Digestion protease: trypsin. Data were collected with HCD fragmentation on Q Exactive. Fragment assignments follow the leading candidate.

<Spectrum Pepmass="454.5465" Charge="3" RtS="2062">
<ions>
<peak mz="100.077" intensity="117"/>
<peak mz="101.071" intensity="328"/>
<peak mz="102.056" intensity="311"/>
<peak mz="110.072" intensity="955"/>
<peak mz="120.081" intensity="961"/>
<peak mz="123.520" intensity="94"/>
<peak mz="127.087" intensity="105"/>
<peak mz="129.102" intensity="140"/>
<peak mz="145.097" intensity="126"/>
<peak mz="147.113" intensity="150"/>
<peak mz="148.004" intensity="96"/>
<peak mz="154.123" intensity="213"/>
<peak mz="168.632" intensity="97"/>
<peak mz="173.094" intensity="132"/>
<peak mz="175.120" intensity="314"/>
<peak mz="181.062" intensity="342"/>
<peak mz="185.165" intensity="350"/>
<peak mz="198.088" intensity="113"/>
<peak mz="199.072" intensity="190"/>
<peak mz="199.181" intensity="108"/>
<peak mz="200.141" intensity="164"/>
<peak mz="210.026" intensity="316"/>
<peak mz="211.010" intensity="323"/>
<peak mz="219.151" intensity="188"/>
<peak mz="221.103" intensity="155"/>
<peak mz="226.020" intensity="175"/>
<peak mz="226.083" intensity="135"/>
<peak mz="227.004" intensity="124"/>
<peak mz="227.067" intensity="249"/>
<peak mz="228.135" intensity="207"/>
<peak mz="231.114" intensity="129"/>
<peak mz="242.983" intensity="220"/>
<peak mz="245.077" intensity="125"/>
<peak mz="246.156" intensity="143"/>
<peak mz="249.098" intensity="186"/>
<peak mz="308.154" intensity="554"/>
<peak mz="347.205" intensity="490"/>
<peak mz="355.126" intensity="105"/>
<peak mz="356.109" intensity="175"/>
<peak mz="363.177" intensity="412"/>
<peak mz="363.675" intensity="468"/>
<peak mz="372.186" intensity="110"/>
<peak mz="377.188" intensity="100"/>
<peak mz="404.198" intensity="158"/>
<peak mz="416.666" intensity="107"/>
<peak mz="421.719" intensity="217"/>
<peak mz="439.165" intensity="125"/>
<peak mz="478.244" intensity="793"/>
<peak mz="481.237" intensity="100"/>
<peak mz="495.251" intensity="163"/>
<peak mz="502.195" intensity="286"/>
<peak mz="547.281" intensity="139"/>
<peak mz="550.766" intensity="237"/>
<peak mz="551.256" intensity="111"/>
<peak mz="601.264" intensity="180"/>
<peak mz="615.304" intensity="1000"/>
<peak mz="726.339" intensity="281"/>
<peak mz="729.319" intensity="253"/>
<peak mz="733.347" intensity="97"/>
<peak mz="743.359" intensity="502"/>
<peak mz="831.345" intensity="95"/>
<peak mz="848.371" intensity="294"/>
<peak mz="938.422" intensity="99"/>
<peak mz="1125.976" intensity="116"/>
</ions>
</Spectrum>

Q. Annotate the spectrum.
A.
175.120  y1 +R
246.156  y2 +A
347.205  y3 +T
478.244  y4 +M
615.304  y5 +H
308.154  y5 2+
743.359  y6 +Q
372.186  y6 2+
421.719  y7 2+ +V
495.251  y8 2+ +F
231.114  y4-NH3 2+
726.339  y6-NH3
363.177  y6-H2O 2+
363.675  y6-NH3 2+
550.766  y9-H2O 2+
551.256  y9-NH3 2+
226.083  b2-H2O
227.067  b2-NH3
355.126  b3-H2O
356.109  b3-NH3
502.195  b4-H2O
601.264  b5-H2O
729.319  b6-H2O
101.071  a1
145.097  int. TA-CO
173.094  int. TA
200.141  int. VQ-CO
228.135  int. VQ
245.077  int. DE
102.056  immonium E
110.072  immonium H
120.081  immonium F

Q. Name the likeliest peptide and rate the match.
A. QDEFVQHMTAR
Estimated confidence: high, 99%

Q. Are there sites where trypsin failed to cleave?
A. Zero.